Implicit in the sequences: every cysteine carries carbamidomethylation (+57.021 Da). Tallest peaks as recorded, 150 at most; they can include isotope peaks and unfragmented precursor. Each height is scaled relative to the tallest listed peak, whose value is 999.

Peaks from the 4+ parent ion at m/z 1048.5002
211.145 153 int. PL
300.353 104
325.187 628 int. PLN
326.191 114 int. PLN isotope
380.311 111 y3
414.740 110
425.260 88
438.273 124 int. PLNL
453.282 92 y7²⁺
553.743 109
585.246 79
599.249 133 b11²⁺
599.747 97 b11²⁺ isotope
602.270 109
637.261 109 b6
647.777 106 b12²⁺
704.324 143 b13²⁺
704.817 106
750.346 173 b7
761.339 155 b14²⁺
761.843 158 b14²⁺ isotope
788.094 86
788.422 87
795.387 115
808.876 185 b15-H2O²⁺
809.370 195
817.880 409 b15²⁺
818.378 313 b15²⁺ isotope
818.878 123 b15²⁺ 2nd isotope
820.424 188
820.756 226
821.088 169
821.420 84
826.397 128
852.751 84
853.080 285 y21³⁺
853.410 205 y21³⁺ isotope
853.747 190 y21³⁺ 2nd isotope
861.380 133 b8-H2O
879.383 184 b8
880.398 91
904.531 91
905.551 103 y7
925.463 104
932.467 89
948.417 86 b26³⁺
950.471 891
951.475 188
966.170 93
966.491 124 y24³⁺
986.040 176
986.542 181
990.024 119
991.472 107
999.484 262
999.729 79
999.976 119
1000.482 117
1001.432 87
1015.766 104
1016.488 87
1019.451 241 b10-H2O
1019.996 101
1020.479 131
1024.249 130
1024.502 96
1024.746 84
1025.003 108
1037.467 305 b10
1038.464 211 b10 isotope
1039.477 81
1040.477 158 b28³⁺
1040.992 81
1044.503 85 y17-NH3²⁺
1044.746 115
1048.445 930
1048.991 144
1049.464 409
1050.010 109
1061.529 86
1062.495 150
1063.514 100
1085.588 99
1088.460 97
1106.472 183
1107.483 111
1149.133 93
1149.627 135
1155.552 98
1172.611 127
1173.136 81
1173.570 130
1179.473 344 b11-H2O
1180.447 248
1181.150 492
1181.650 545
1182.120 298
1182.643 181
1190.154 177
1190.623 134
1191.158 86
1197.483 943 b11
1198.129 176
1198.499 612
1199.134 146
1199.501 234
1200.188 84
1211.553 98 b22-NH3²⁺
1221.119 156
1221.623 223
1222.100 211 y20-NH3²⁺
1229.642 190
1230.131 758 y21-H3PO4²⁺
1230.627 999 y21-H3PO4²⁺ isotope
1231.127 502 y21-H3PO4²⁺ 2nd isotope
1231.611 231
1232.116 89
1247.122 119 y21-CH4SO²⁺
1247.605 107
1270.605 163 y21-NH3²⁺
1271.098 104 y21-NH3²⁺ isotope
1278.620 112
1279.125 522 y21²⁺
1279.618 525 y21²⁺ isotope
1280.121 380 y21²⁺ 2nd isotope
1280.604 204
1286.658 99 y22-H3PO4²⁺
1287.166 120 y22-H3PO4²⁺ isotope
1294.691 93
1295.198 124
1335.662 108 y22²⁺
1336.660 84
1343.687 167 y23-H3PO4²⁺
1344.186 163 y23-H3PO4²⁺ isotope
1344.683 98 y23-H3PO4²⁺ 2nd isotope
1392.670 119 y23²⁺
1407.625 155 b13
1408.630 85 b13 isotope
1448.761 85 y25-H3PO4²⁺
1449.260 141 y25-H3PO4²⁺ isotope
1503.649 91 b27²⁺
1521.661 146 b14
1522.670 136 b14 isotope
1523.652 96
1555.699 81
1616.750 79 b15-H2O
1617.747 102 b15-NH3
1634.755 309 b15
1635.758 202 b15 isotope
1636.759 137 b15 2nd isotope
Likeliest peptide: EGPTDHLESACPLNLPLQNNHTAADM[Oxidation]YLS[Phospho]PVR[Label:13C(6)]S[Phospho]PK[Label:2H(4)]K[Label:2H(4)]
Certainty: fair, 65%
Also possible: EGPTDHLESACPLNLPLQNNHT[Phospho]AADM[Oxidation]YLSPVR[Label:13C(6)]S[Phospho]PK[Label:2H(4)]K[Label:2H(4)] (speculative, 10%); EGPTDHLESACPLNLPLQNNHTAADM[Oxidation]Y[Phospho]LSPVR[Label:13C(6)]S[Phospho]PK[Label:2H(4)]K[Label:2H(4)] (speculative, 10%)
Protein match: Retinoblastoma-associated protein (RB1, P06400) | Measured neutral mass: 4189.972 Da

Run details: The sample was sourced from Homo sapiens. Conditions of this sample: strain: Jurkat (CD22BBz CAR clone) co-incubated with NALM6; material: cells; time: 15 min co-incubation; extract: phosphopeptides (TiO2 and Fe-NTA enrichment); fraction: high pH fraction 11. Cleaved with trypsin. Which instrument and fragmentation? Q Exactive HF-X and HCD.